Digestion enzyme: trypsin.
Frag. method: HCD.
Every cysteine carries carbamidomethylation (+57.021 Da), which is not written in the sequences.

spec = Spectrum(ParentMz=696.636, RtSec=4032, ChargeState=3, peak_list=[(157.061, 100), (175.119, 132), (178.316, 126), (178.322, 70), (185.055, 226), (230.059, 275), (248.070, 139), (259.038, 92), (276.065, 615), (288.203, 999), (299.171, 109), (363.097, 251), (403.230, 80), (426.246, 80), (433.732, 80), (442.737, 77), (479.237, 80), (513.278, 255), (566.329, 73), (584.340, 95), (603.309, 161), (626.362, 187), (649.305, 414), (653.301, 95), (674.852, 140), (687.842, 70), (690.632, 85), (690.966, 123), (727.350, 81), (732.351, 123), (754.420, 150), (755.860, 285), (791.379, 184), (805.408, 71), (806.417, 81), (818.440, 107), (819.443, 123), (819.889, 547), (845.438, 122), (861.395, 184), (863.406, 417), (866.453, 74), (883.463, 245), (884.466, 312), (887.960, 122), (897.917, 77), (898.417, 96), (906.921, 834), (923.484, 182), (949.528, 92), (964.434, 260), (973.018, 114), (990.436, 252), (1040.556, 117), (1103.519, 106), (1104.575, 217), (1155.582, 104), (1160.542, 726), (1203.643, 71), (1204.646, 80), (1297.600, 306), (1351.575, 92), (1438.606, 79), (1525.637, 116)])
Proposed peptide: CDSSGAGGVHGLEEEAEDIR, 0.99
Explained intensity: 60%
Backbone bonds with an ion: 17 of 19
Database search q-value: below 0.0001
Residues the ladder does not order: G8-V9, A16-E17
Peak assignments:
288.203 y2
906.921 y18++
1160.542 y10
276.065 b2
819.889 y16++
863.406 y17++
649.305 y11++
1297.600 y11
755.860 y14++
964.434 y19++
990.436 y8
363.097 b3
861.395 y7
791.379 y15++
603.309 y5
248.070 a2
175.119 y1
690.966 precursor-NH3+++
732.351 y6
1103.519 y9
898.417 y18-H2O++ isotope
690.632 precursor-H2O+++
727.350 y13++
403.230 y3
897.917 y18-H2O++